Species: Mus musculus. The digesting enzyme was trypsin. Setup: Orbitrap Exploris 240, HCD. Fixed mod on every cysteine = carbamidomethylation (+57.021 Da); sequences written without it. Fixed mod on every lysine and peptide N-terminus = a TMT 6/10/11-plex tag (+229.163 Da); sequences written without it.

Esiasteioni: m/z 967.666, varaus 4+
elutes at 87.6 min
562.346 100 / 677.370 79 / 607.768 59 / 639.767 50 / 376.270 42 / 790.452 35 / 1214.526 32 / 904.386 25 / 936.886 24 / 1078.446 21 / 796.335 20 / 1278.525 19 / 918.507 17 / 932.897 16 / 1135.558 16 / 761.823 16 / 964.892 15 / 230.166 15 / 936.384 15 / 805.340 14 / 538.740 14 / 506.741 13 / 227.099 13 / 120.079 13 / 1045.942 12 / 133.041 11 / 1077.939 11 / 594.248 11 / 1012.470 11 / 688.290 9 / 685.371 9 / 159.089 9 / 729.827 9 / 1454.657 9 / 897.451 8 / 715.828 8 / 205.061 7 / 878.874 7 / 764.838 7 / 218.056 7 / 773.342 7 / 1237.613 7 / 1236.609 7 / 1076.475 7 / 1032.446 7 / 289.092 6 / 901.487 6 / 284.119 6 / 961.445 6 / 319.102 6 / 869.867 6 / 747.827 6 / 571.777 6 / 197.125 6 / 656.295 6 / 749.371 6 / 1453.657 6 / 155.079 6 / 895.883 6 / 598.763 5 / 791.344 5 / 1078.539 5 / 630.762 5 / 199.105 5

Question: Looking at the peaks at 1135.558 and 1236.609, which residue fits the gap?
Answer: Observed difference: 101.051. Matching residue: threonine (T). Residue mass: 101.048.

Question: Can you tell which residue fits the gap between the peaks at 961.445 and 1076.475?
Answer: Peak-to-peak difference 115.030; matches aspartate (D), residue mass 115.027.

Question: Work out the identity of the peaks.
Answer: 120.079: immonium F; 133.041: immonium C(cam); 155.079: internal GP; 159.089: immonium W; 199.105: internal EP-CO; 205.061: internal M(ox)G; 218.056: internal GC; 227.099: internal EP; 230.166: tag ion; 284.119: internal GPE; 289.092: internal CQ; 319.102: internal GCT; 376.270: y(1); 538.740: b(7)^2; 562.346: y(2); 594.248: internal PFSFD; 630.762: b(9)-H2O^2; 639.767: b(9)^2; 677.370: y(3); 685.371: b(4)-CH4SO; 688.290: b(10)^2; 749.371: b(4); 761.823: b(11)^2; 790.452: y(4); 796.335: b(12)-H2O^2; 805.340: b(12)^2; 869.867: b(13)-H2O^2; 878.874: b(13)^2; 897.451: b(6)-CH4SO; 901.487: y(5)-NH3; 918.507: y(5); 936.384: b(14)^2; 936.886: b(14)^2 M+1; 961.445: b(6); 964.892: b(15)^2; 1012.470: b(7)-CH4SO; 1076.475: b(7); 1077.939: b(17)^2; 1078.446: b(17)^2 M+1; 1078.539: y(6); 1135.558: y(7); 1214.526: b(9)-CH4SO; 1236.609: y(8); 1237.613: y(8) M+1; 1278.525: b(9); 1453.657: y(10); 1454.657: y(10) M+1

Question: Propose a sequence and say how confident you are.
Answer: M(ox)RSEPDDSDPFSFDGPEIM(ox)GCTGCQIDWK
Reliability: secure

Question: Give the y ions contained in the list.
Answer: y1, y2, y3, y4, y5, y6, y7, y8 and y10.